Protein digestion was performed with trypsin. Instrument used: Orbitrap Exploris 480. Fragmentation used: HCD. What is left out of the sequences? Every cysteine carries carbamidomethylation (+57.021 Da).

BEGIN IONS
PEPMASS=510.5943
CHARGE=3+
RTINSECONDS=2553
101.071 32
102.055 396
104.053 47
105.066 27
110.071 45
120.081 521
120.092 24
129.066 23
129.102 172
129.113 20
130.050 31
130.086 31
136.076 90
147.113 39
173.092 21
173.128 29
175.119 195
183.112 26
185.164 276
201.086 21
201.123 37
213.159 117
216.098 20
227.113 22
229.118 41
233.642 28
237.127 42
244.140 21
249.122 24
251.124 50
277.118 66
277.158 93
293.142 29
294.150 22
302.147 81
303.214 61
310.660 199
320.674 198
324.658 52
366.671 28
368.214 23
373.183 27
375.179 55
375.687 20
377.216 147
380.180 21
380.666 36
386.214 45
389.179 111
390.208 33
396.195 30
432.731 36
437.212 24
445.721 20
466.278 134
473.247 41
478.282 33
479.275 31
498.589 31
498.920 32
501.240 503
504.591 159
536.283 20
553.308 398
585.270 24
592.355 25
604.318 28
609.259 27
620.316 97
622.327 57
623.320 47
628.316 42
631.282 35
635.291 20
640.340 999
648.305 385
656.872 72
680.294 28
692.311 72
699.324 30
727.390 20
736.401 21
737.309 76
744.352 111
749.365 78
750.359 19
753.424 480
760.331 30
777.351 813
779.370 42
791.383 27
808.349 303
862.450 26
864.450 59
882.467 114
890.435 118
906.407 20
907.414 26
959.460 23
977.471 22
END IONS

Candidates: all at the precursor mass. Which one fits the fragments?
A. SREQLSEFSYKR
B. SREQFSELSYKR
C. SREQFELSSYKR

Best fit: C

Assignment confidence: high
Matched peaks: 640.340: y5, 777.351: b6, 120.081: imm. F, 501.240: b4, 753.424: y6, 553.308: y4, 102.055: imm. E, 648.305: b5, 320.674: y5 2+, 175.119: y1, 504.591: precursor-H2O 3+, 377.216: y6 2+, 466.278: y3, 890.435: b7, 882.467: y7, 389.179: b6 2+, 620.316: a5, 277.158: y4 2+, 136.076: imm. Y, 277.118: int. FE, 303.214: y2, 864.450: y7-H2O, 622.327: y5-H2O, 324.658: b5 2+, 251.124: b4 2+, 623.320: y5-NH3, 473.247: a4, 201.123: int. LS, 432.731: y7-H2O 2+, 380.666: b6-NH3 2+, 631.282: b5-NH3, 101.071: imm. Q, 760.331: b6-NH3, 173.128: int. LS-CO, 233.642: y3 2+, 373.183: b3, 183.112: int. LS-H2O, 437.212: b7-NH3 2+, 249.122: int. FE-CO, 368.214: y6-H2O 2+, 959.460: b8-H2O, 227.113: b2-NH3, 977.471: b8, 736.401: y6-NH3, 244.140: b2, 536.283: y4-NH3, 445.721: b7 2+, 129.113: imm. R
Probable second peptide in the scan: LVAGAADM(+15.99)EK [z=2] - 147.113: y1, 213.159: b2, 680.294: y6, 737.309: y7, 808.349: y8, 907.414: y9